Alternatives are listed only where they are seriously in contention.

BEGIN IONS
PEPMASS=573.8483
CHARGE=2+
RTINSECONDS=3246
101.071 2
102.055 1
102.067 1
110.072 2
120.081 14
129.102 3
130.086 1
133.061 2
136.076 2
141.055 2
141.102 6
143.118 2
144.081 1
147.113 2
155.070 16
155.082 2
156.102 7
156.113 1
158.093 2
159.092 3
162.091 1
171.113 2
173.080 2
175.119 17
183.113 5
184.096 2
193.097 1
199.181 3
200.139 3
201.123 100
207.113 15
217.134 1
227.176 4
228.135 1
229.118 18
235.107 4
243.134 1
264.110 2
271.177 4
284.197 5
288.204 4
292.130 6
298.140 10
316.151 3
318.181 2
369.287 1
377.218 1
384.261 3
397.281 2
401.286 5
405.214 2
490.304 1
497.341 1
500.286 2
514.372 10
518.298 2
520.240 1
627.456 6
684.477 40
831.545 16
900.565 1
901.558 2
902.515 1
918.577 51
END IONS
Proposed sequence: DISFGLLLLR
ID confidence: confident, 99%
Mods: none
Calculated monoisotopic mass: 1145.6808 Da
Intensity explained: 81%
Precursor neutral mass: 1145.682 Da
Order taken from the database: D1-I2
Peak labels: 120.081: Imm-F; 143.118: int GL-CO; 158.093: y1-NH3+; 171.113: int GL; 175.119: y1+; 199.181: int LL-CO; 201.123: a2+; 207.113: int SF-CO; 227.176: int LL; 229.118: b2+; 235.107: int SF; 271.177: y2-NH3+; 284.197: int GLL; 288.204: y2+; 292.130: int SFG; 298.140: b3-H2O+; 316.151: b3+; 318.181: int FGL; 384.261: y3-NH3+; 397.281: int GLLL; 401.286: y3+; 405.214: int ISFG; 497.341: y4-NH3+; 514.372: y4+; 520.240: b5+; 627.456: y5+; 684.477: y6+; 831.545: y7+; 900.565: y8-H2O+; 901.558: y8-NH3+; 918.577: y8+

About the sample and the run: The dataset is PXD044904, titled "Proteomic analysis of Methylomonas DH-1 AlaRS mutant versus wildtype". The sample material stems from Methylomonas sp. Cell lysate proteins (100 µg) in TEAB reduced with DTT, alkylated with IAA, trypsin-digested, desalted on Oasis HLB; nanoLC on PepMap C18 50 cm, 130 min gradient; Q Exactive Plus positive mode, data-dependent top 12. Sample conditions: strain: DH-1; material: cells; medium: nitrate mineral salts medium with 20% methane. Proteins were cut into peptides with trypsin. Fragmentation was carried out by HCD, with Q Exactive Plus as the instrument.